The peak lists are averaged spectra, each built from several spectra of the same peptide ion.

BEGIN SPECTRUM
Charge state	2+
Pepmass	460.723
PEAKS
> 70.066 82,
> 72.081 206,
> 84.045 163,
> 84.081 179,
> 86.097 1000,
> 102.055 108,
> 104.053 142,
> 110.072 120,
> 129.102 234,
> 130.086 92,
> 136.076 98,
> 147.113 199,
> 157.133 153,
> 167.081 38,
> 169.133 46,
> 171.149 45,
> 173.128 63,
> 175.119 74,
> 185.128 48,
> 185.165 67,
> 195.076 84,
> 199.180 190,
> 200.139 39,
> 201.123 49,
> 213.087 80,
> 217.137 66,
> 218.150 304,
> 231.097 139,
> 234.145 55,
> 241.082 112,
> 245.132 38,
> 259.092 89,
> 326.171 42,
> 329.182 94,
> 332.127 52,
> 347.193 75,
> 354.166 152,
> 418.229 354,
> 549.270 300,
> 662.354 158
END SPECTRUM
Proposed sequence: EELMAEAK (prob. 99%)
Chemical formula: C38H65N9O15S; Calculated monoisotopic mass: 919.4321 Da; From protein: Hydrogenase-2 operon protein HybA (hybA, P0AAJ8); Protein positions: 208-215
Fragment annotation: 147.11 -> y1 | 218.15 -> y2 | 347.19 -> y3 | 418.23 -> y4 | 549.27 -> y5 | 662.35 -> y6 | 259.09 -> b2 | 129.10 -> y1-H2O | 130.09 -> y1-NH3 | 200.14 -> y2-H2O | 201.12 -> y2-NH3 | 329.18 -> y3-H2O | 241.08 -> b2-H2O | 354.17 -> b3-H2O | 102.06 -> a1 | 231.10 -> a2 | 217.14 -> internal LM-CO | 245.13 -> internal LM | 332.13 -> internal MAE | 84.05 -> E-H2O immonium | 84.08 -> K-NH3 immonium | 86.10 -> L/I immonium | 104.05 -> M immonium

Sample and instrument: The sample was sourced from Escherichia coli. Dissociation method: HCD.